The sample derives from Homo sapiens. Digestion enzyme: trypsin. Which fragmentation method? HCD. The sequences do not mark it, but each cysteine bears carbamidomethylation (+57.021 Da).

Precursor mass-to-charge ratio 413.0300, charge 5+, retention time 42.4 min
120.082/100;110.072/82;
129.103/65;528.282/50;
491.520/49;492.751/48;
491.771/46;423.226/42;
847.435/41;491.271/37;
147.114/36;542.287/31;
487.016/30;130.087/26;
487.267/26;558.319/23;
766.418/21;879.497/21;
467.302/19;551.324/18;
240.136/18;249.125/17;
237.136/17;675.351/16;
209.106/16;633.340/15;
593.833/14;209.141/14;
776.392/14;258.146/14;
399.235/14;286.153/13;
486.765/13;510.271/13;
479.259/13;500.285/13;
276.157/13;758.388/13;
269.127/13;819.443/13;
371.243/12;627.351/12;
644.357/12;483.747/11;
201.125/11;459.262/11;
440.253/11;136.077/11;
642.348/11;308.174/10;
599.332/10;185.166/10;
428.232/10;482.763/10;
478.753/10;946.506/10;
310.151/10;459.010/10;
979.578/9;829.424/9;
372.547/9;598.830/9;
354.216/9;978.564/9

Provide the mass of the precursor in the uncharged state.
2060.114 Da, calculated as (m/z − 1.00728) × 5.

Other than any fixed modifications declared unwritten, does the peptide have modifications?
Nope.

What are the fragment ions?
147.114: y(1)
276.157: y(2)
423.226: y(3)
551.324: y(4)
766.418: y(6)
879.497: y(7)
440.253: y(7)^2
978.564: y(8)
558.319: y(9)^2
372.547: y(9)^3
593.833: y(10)^2
644.357: y(11)^2
627.351: b(5)
946.506: b(8)
542.287: b(9)^2
129.103: y(1)-18
130.087: y(1)-17
258.146: y(2)-18
201.125: a(2)
308.174: internal AHV
310.151: internal TAH
399.235: internal ERL
528.282: internal ERLE
110.072: immonium H
120.082: immonium F

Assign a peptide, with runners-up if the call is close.
VERLEFTAHVLSQKFEK
Probability correct: 0.99

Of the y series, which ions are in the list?
y1, y2, y3, y4, y6, y7, y8, y9, y10 and y11.